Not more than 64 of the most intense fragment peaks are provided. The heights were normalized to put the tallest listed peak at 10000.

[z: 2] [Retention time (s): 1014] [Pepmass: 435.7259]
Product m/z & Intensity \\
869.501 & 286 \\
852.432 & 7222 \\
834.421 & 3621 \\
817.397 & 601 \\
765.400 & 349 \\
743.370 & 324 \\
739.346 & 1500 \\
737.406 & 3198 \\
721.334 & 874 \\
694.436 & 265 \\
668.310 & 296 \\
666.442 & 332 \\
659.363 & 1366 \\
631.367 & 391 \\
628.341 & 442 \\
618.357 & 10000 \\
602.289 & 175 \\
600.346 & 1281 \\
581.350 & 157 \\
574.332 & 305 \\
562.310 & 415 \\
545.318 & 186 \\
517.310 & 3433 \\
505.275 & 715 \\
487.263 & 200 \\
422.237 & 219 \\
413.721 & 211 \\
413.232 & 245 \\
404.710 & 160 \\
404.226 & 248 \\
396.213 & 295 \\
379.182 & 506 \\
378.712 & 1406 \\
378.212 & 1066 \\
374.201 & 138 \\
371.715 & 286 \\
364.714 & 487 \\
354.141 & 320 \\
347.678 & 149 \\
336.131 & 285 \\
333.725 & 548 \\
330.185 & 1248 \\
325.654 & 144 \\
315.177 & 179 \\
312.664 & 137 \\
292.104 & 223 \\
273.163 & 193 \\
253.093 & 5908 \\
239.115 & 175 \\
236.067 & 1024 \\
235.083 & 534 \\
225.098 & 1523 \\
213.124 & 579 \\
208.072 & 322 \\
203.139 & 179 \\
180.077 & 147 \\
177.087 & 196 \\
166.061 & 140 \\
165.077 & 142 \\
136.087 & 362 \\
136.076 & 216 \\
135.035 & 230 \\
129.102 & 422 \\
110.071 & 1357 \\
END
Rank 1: DHTGRTAL (99%)
Mods: none
Molecular formula: C35H59N13O13
Theoretical neutral mass: 869.4355 Da
Precursor error: +2.0 ppm
Share of listed intensity explained: 54%
Bond coverage: 5 of 7
Order not shown by the fragments: G4-T6
Peak labels:
imm H: 110.071
y2: 203.139
a2: 225.098
b2-H2O: 235.083
internal-HT: 239.115
b2: 253.093
internal-TGR: 315.177
b6-H2O 2+: 325.654
b3-H2O: 336.131
b3: 354.141
y7 2+: 378.212
y5: 517.310
y6-H2O: 600.346
y6: 618.357
b6: 668.310
b7-H2O: 721.334
y7-H2O: 737.406
b7: 739.346

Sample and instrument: Organism: Homo sapiens. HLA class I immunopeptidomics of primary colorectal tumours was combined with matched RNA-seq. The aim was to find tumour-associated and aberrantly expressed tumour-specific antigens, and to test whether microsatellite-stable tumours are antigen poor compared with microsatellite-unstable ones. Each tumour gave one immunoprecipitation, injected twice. Sample details: material: primary tumor tissue (colon); clinical group: colorectal adenocarcinoma; extract: HLA class I peptides (W6/32 immunoprecipitation). Digestion: none; peptides measured without protease treatment. Tandem mass spectra were obtained on Orbitrap Ascend.